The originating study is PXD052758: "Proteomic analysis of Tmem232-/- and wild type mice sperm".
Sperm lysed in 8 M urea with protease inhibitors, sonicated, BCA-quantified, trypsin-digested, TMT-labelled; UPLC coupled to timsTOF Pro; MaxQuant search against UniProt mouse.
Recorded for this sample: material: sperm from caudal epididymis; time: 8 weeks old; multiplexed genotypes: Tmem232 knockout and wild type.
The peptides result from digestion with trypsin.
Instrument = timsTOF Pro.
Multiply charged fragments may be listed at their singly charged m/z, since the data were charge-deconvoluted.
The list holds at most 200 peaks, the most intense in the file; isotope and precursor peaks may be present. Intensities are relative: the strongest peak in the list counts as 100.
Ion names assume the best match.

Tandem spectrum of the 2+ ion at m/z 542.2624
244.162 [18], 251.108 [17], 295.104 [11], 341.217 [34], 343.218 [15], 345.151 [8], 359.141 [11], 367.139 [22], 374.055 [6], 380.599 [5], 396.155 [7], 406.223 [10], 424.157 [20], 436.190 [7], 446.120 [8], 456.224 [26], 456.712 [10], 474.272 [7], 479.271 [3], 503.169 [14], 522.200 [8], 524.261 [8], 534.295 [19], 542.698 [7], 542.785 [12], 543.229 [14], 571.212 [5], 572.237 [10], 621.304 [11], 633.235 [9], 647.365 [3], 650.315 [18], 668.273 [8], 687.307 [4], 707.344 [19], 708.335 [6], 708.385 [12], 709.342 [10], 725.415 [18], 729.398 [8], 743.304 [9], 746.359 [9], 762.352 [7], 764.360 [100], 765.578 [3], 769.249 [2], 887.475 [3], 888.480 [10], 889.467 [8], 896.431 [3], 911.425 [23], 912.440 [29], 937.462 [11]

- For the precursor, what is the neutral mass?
  From (m/z − 1.00728) × 2 we get 1082.510 Da.

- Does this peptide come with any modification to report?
  No, none to report.

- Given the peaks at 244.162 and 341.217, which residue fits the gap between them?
  Gap of 97.055 observed, consistent with residue mass 97.053 for proline (P).

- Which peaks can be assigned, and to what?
  y2 (244.162) | y3 (341.217) | y6 (650.315) | y7 (707.344) | y8 (764.360) | y9 (911.425) | y9++ (456.224) | b8 (743.304) | y8-H2O (746.359)

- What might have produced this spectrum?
  ATFGGGDHPPK - secure, 99%

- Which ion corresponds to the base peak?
  The signal at m/z 764.360 is annotated y8: the last 8 residues (GGGDHPPK), charge 1+.

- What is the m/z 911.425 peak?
  m/z 911.425 is due to y9, that is, the last 9 residues (FGGGDHPPK), charge 1+.

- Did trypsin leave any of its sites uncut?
  None were missed.

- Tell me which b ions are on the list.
  b8.